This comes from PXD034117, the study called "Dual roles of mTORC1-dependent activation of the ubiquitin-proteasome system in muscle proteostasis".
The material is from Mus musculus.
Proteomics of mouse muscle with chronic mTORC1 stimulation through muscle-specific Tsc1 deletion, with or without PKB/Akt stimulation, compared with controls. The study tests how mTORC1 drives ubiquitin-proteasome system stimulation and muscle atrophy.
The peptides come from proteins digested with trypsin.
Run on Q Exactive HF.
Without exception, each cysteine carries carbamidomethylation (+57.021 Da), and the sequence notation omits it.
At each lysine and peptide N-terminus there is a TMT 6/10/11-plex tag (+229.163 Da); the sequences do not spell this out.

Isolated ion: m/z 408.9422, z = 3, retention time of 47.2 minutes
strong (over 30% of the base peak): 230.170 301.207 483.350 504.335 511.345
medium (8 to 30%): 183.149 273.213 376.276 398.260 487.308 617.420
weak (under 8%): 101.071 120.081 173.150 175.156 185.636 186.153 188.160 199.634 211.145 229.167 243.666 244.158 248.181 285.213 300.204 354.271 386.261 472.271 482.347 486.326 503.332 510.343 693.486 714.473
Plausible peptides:
- APLPIQK (99%)
Formula: C52[13C]8H103N11[15N]2O13
Calculated mass: 1223.8007 Da
Intensity explained: 91%
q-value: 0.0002
Source protein: Titin (Ttn, A2ASS6)
Location: 10697-10703
Protein's organism: Mus musculus
Precursor neutral mass: 1223.805 Da
Order not shown by the fragments: none
Fragment ions: 101.07 (Imm-Q), 183.15 (int. PL-CO), 211.15 (int. PL), 230.17 (cleaved tag), 244.16 (y2-NH3++), 273.21 (a1), 301.21 (b1), 376.28 (y1), 398.26 (b2), 483.35 (a3), 486.33 (y2-H2O), 487.31 (y2-NH3), 504.34 (y2), 511.35 (b3), 617.42 (y3), 714.47 (y4)